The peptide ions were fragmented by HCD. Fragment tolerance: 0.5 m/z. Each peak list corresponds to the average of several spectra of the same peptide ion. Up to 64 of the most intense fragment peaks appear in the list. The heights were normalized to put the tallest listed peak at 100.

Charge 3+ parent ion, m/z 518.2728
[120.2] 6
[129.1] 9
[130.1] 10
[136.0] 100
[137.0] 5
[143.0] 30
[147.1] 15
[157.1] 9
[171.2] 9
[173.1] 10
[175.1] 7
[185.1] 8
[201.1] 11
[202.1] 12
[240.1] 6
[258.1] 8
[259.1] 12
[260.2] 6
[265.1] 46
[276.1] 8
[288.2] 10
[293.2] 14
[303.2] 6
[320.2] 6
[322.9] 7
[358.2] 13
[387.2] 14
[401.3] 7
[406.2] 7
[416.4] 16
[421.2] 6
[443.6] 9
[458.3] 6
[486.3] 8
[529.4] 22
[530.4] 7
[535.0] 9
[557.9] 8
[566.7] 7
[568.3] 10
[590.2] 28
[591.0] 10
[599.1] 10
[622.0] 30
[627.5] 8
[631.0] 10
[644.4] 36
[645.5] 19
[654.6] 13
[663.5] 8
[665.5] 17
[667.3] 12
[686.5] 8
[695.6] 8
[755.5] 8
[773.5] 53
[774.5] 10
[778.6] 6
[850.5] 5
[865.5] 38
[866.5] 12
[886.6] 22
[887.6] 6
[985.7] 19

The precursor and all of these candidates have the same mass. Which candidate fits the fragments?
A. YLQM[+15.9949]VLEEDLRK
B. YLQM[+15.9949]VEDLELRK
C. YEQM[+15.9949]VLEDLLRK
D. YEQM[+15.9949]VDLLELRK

Choice C, YEQM[+15.9949]VLEDLLRK. Matched b and y ions: 4 for A, 6 for B, 19 for C and 13 for D.

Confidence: confident, 99%
Assignments: 129.1 -> y1-18, 136.0 -> immonium Y, 147.1 -> y1, 265.1 -> a2, 293.2 -> b2, 303.2 -> y2, 322.9 -> y5(2+), 387.2 -> y6(2+), 416.4 -> y3, 421.2 -> b3, 529.4 -> y4, 530.4 -> y4 isotope, 557.9 -> y9-18(2+), 568.3 -> b4, 622.0 -> y10-18(2+), 627.5 -> y5-17, 631.0 -> y10(2+), 644.4 -> y5, 645.5 -> y5 isotope, 667.3 -> b5, 686.5 -> y11-18(2+), 695.6 -> y11(2+), 755.5 -> y6-18, 773.5 -> y6, 774.5 -> y6 isotope, 886.6 -> y7, 887.6 -> y7 isotope, 985.7 -> y8